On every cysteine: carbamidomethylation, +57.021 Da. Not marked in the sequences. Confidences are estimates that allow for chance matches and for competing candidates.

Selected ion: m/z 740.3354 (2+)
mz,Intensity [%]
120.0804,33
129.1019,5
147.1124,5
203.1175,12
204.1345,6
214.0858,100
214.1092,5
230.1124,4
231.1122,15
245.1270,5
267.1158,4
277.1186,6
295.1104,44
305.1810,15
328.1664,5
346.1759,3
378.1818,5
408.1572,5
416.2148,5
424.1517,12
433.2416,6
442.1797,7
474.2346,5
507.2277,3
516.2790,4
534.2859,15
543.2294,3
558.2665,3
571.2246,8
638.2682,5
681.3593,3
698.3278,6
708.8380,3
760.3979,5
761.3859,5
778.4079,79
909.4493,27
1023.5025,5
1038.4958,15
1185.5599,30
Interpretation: FM[+15.9949]FEMPFTQTGK
Posterior probability: 99%
Error: -0.8 ppm | Intensity explained: 74% | Cleavages seen: 10 of 11 | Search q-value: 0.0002 | Neutral mass: 1478.656 Da
Fragment assignments: 120.0804 [imm(F)]; 129.1019 [y1-H2O]; 147.1124 [y1]; 204.1345 [y2]; 230.1124 [int. TQ]; 231.1122 [b2-CH4SO]; 245.1270 [int. PF]; 267.1158 [a2]; 277.1186 [int. FE]; 295.1104 [b2]; 305.1810 [y3]; 328.1664 [int. PFT-H2O]; 346.1759 [int. PFT]; 378.1818 [b3-CH4SO]; 408.1572 [int. FEM]; 416.2148 [y4-NH3]; 424.1517 [int. M[+15.9949]FE]; 433.2416 [y4]; 442.1797 [b3]; 474.2346 [int. PFTQ]; 516.2790 [y5-H2O]; 534.2859 [y5]; 543.2294 [a4]; 571.2246 [b4]; 638.2682 [b5-CH4SO]; 681.3593 [y6]; 760.3979 [y7-H2O]; 761.3859 [y7-NH3]; 778.4079 [y7]; 909.4493 [y8]; 1038.4958 [y9]; 1185.5599 [y10]

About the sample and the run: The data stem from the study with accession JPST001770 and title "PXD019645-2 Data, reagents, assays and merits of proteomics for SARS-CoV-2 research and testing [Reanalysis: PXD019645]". The study provides deep-scale proteomes of cell lines used in SARS-CoV-2 research (Calu-3, Caco-2, ACE2-transfected A549 and Vero E6) and follows proteome changes in Vero E6 cells on viral infection. It also builds spectral libraries for DIA and PRM assays of SARS-CoV-2 proteins. Proteins were digested with trypsin. The peptides were measured on Orbitrap Fusion Lumos.